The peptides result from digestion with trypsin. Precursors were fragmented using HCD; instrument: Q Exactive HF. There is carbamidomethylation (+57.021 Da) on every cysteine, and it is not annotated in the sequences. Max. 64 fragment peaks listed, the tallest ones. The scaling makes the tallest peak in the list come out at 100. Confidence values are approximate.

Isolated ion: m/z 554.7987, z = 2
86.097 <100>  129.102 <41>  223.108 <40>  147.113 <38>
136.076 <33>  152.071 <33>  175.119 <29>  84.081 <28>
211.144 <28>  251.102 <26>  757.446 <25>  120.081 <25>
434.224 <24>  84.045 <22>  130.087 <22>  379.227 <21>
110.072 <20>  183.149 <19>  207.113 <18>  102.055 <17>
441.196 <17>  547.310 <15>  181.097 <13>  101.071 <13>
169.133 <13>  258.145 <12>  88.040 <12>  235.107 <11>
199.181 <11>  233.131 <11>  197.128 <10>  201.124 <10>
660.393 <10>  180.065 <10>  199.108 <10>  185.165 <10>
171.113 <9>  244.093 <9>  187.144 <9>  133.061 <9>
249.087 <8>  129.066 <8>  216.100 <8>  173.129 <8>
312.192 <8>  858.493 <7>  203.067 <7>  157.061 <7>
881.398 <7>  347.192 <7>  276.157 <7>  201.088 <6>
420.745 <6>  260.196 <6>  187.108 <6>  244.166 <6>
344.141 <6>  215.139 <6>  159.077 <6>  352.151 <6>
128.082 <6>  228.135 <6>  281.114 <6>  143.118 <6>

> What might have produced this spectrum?
SYTPLISAEK
Estimated confidence: 0.99
Alternatives: none

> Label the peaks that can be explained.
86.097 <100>[Imm-L/I]  129.102 <41>[y1-H2O]  223.108 <40>[a2]  147.113 <38>[y1]
136.076 <33>[Imm-Y]  152.071 <33>[?]  175.119 <29>[?]  84.081 <28>[Imm-K-NH3]
211.144 <28>[PL internal]  251.102 <26>[b2]  757.446 <25>[y7]  120.081 <25>[?]
434.224 <24>[y4]  84.045 <22>[Imm-E-H2O]  130.087 <22>[y1-NH3]  379.227 <21>[y7++]
110.072 <20>[?]  183.149 <19>[PL-CO internal]  207.113 <18>[?]  102.055 <17>[Imm-E]
441.196 <17>[?]  547.310 <15>[y5]  181.097 <13>[TP-H2O internal]  101.071 <13>[?]
169.133 <13>[?]  258.145 <12>[y2-H2O]  88.040 <12>[?]  235.107 <11>[?]
199.181 <11>[?]  233.131 <11>[?]  197.128 <10>[?]  201.124 <10>[IS internal]
660.393 <10>[y6]  180.065 <10>[?]  199.108 <10>[TP internal]  185.165 <10>[?]
171.113 <9>[TP-CO internal]  244.093 <9>[?]  187.144 <9>[?]  133.061 <9>[?]
249.087 <8>[?]  129.066 <8>[?]  216.100 <8>[?]  173.129 <8>[IS-CO internal]
312.192 <8>[TPL internal]  858.493 <7>[y8]  203.067 <7>[?]  157.061 <7>[?]
881.398 <7>[?]  347.192 <7>[y3]  276.157 <7>[y2]  201.088 <6>[AE internal]
420.745 <6>[y8-H2O++]  260.196 <6>[?]  187.108 <6>[?]  244.166 <6>[?]
344.141 <6>[?]  215.139 <6>[?]  159.077 <6>[SA internal]  352.151 <6>[b3]
128.082 <6>[?]  228.135 <6>[?]  281.114 <6>[?]  143.118 <6>[?]

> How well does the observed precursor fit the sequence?
m/z (calc) = 554.7979; error = +1.5 ppm.

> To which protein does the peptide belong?
Tubulin alpha chain (tba-4, G5EDD4, Caenorhabditis elegans), residues 269 to 278.

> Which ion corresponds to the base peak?
The annotation at m/z 86.097 is Imm-L/I, which stands for the immonium ion of leucine or isoleucine.